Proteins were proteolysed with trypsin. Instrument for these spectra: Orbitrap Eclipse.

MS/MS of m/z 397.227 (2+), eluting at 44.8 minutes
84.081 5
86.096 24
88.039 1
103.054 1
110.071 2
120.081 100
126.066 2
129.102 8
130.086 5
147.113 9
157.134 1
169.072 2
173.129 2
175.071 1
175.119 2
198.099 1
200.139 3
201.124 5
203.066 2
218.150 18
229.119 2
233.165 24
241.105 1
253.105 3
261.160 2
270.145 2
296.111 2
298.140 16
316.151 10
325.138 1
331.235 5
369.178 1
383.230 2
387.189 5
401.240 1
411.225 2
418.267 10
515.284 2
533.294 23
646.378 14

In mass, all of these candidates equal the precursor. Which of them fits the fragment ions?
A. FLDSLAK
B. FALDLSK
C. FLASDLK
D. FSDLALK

A
Matched b and y ion counts: 7 for A, 2 for B, 4 for C and 3 for D.

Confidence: 0.99
Fragment assignments:
- immonium K-NH3, 84.081
- immonium L/I, 86.096
- immonium D, 88.039
- immonium F, 120.081
- y1-H2O, 129.102
- y1-NH3, 130.086
- y1, 147.113
- int DS-CO, 175.071
- y2-H2O, 200.139
- y2-NH3, 201.124
- int DS, 203.066
- y2, 218.150
- int LD, 229.119
- a2, 233.165
- b2, 261.160
- int LDS-H2O, 298.140
- int LDS, 316.151
- y3, 331.235
- int DSLA, 387.189
- y4-NH3, 401.240
- y4, 418.267
- y5-H2O, 515.284
- y5, 533.294
- y6, 646.378